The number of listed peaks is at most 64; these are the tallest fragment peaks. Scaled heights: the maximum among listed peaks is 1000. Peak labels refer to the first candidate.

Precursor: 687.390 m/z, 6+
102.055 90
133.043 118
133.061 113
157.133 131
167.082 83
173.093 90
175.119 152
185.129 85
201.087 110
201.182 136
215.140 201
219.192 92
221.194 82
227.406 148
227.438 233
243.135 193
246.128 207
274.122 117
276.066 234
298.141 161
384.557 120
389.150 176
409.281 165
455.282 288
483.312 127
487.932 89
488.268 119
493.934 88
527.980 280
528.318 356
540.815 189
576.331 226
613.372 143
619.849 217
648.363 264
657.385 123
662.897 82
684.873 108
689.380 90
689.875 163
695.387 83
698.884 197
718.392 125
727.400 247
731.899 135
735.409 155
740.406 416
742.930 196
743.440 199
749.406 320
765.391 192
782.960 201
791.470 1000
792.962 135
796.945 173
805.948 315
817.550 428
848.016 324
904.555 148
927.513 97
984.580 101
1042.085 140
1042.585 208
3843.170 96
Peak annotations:
m/z 175.119: y1
m/z 817.550: y4
m/z 409.281: y4(2+)
m/z 791.470: y11(2+)
m/z 527.980: y11(3+)
m/z 848.016: y12(2+)
m/z 904.555: y13(2+)
m/z 984.580: y14(2+)
m/z 1042.085: y15(2+)
m/z 455.282: b2(2+)
m/z 540.815: b4(2+)
m/z 576.331: b5(2+)
m/z 619.849: b6(2+)
m/z 648.363: b7(2+)
m/z 698.884: b8(2+)
m/z 749.406: b9(2+)
m/z 805.948: b10(2+)
m/z 782.960: y11-NH3(2+)
m/z 689.875: b8-H2O(2+)
m/z 740.406: b9-H2O(2+)
m/z 796.945: b10-H2O(2+)
m/z 157.133: int(AL-CO)
m/z 173.093: int(EA-CO)
m/z 185.129: int(AL)
m/z 201.087: int(EA)
m/z 215.140: int(TL)
m/z 243.135: int(LE)
m/z 246.128: int(C(cam)I-CO)
m/z 274.122: int(C(cam)I)
m/z 276.066: int(DC(cam))
m/z 389.150: int(LDC(cam))
m/z 102.055: Imm-E
m/z 133.043: Imm-C(cam)
m/z 528.318: y11(3+) isotope
m/z 1042.585: y15(2+) isotope
Call: (itraq8)-K(itraq8)D(cam)GNASGTTLLEALDC(cam)ILPPTRPTDK(itraq8)PLR
Confidence in the match: likely
Alternative assignments: n/a

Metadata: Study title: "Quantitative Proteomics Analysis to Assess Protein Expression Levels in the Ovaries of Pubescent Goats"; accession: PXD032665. Sample species: Capra hircus. Recorded for this sample: strain: Anhui white goat; material: ovary; itraq mix: prepubertal and pubertal ovaries. Proteolysis was carried out with trypsin. The peptides were measured on Q Exactive HF.